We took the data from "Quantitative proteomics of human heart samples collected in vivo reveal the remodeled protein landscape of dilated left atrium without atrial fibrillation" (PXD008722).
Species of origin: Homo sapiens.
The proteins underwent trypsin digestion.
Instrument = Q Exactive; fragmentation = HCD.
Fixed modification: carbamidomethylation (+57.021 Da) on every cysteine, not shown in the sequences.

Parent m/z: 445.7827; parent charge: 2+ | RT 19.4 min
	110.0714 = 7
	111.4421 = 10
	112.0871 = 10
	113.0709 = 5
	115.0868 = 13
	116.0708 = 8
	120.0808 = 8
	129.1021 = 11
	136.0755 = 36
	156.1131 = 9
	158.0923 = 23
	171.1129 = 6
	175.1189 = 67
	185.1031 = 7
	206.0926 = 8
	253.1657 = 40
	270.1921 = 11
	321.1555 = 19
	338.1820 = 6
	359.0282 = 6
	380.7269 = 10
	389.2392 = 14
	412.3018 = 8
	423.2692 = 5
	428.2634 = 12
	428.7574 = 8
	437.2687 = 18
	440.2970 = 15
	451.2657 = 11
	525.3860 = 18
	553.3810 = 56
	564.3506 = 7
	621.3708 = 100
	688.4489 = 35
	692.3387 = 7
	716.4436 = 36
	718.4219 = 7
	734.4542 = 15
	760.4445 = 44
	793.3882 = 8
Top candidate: IRGILYR (near certain)
Elemental formula: C41H71N13O9
Calculated monoisotopic mass: 889.5498 Da
Fragment matches:
	110.0714 = 7 "none"
	111.4421 = 10 "none"
	112.0871 = 10 "immonium R-NH3"
	113.0709 = 5 "none"
	115.0868 = 13 "none"
	116.0708 = 8 "none"
	120.0808 = 8 "none"
	129.1021 = 11 "none"
	136.0755 = 36 "immonium Y"
	156.1131 = 9 "none"
	158.0923 = 23 "y1-NH3"
	171.1129 = 6 "internal-GI"
	175.1189 = 67 "y1"
	185.1031 = 7 "none"
	206.0926 = 8 "none"
	253.1657 = 40 "b2-NH3"
	270.1921 = 11 "b2"
	321.1555 = 19 "y2-NH3"
	338.1820 = 6 "y2"
	359.0282 = 6 "none"
	380.7269 = 10 "y6-NH3 2+"
	389.2392 = 14 "y6 2+"
	412.3018 = 8 "a4"
	423.2692 = 5 "b4-NH3"
	428.2634 = 12 "none"
	428.7574 = 8 "none"
	437.2687 = 18 "parent-NH3 2+"
	440.2970 = 15 "b4"
	451.2657 = 11 "y3"
	525.3860 = 18 "a5"
	553.3810 = 56 "b5"
	564.3506 = 7 "y4"
	621.3708 = 100 "y5"
	688.4489 = 35 "a6"
	692.3387 = 7 "none"
	716.4436 = 36 "b6"
	718.4219 = 7 "none"
	734.4542 = 15 "none"
	760.4445 = 44 "y6-NH3"
	793.3882 = 8 "none"